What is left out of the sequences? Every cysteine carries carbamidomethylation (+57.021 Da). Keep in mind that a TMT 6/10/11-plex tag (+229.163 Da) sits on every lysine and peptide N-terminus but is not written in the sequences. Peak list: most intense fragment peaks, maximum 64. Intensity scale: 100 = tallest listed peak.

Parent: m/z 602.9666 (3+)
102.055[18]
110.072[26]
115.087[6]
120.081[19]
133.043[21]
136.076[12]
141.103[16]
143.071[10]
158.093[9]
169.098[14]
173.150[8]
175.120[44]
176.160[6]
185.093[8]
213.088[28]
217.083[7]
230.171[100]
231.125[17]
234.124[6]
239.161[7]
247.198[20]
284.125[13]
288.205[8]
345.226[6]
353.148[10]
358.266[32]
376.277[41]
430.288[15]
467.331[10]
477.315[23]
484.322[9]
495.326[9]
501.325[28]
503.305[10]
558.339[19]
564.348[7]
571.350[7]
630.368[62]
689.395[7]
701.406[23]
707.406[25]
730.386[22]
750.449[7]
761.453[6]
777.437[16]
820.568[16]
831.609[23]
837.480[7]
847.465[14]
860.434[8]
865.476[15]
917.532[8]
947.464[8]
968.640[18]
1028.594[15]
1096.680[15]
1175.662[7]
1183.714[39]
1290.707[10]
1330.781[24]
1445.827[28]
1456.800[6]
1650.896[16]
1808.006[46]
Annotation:
175.120 y1
345.226 y3
558.339 y5
730.386 y7
430.288 b2
501.325 b3
630.368 b4
701.406 b5
158.093 y1-NH3
102.055 Imm-E
133.043 Imm-C(cam)
230.171 tag ion
Candidate peptides: {"SLAEACSEGDVNAVR": 0.99}
Modified residues: only the fixed ones
Chemical formula: C70[13C]4H124N21[15N]O28S
Calculated mass: 1805.8781 Da
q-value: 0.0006
Protein's organism: Homo sapiens
Measured neutral mass: 1805.878 Da
Stretches of unproven order: S1-L2, C6-E8, G9-D10, V11-N12, A13-V14

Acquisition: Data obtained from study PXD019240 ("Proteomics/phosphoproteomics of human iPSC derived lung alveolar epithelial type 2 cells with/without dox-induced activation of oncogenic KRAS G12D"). Species of origin: Homo sapiens. Sample details: strain: iPSC line with NKX2-1 GFP and SFTPC tdTomato reporters; material: iPSC-derived alveolar epithelial type 2 cells; genotype: doxycycline-inducible KRAS G12D in AAVS1; extract: whole proteome; tmt mix: doxycycline vs vehicle. The peptides come from proteins digested with trypsin. The peptides were measured on Q Exactive HF-X. The peak lists were processed by MaxQuant, which moves fragments of known charge to their 1+ m/z.